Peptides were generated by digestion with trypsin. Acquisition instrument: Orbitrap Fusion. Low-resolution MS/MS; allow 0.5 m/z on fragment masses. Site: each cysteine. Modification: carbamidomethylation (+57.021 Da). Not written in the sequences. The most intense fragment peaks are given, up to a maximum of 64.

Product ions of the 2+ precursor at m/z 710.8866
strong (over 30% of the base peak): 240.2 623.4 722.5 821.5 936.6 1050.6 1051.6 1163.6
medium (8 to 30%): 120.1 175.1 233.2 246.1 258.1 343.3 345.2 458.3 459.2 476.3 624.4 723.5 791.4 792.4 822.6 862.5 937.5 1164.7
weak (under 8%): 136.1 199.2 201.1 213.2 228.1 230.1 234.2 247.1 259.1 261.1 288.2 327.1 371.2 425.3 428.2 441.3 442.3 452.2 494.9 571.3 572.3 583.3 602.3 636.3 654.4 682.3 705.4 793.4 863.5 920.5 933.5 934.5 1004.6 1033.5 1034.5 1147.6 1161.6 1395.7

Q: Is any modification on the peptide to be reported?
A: None to report.

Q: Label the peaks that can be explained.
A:
m/z 120.1: F immonium
m/z 175.1: y1
m/z 230.1: a3
m/z 240.2: b3-H2O
m/z 258.1: b3
m/z 288.2: y2
m/z 343.3: a4
m/z 345.2: y3
m/z 371.2: b4
m/z 458.3: y4-H2O
m/z 476.3: y4
m/z 583.3: b6-NH3
m/z 623.4: y5
m/z 624.4: y5+i
m/z 705.4: y6-NH3
m/z 722.5: y6
m/z 723.5: y6+i
m/z 821.5: y7
m/z 822.6: y7+i
m/z 936.6: y8
m/z 937.5: y8+i
m/z 1033.5: y9-NH3
m/z 1034.5: y9-NH3+i
m/z 1050.6: y9
m/z 1051.6: y9+i
m/z 1163.6: y10
m/z 1164.7: y10+i

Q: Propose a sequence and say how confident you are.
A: GSILNDVVFMGLR
Probability correct: 99%

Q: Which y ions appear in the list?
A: y1, y2, y3, y4, y5, y6, y7, y8, y9 and y10.